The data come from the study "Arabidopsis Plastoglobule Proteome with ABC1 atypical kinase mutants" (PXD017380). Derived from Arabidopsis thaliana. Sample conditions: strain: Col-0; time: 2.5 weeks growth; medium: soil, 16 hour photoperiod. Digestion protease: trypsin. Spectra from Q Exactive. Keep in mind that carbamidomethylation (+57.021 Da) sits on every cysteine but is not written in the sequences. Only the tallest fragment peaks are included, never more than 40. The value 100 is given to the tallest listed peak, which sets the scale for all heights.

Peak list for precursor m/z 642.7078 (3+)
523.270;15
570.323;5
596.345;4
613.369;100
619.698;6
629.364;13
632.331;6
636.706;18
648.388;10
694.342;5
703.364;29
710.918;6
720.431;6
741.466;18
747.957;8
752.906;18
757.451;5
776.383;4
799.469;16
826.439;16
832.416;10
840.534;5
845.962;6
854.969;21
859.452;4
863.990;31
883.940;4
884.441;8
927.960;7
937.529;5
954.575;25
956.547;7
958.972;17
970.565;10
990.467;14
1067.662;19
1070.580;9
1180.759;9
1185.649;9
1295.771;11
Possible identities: no peptide assigned